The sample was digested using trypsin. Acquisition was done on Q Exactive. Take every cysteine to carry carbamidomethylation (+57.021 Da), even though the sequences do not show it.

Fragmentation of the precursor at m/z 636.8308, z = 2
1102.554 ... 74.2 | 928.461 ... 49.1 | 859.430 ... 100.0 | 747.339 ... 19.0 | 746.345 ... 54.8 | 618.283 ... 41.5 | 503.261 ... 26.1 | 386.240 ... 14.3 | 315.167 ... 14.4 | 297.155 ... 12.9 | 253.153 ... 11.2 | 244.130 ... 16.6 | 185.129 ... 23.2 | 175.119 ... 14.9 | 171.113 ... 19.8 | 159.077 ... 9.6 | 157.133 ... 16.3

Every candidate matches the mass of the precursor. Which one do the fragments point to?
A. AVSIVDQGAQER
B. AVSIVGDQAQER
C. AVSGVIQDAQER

C, i.e. AVSGVIQDAQER. Matched ions (b and y): 4 for A, 5 for B and 8 for C.

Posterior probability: 99%
Interpreted peaks: 859.430 y7 | 1102.554 y10 | 746.345 y6 | 618.283 y5 | 503.261 y4 | 171.113 b2 | 244.130 internal-VSG | 175.119 y1 | 315.167 b4 | 297.155 b4-H2O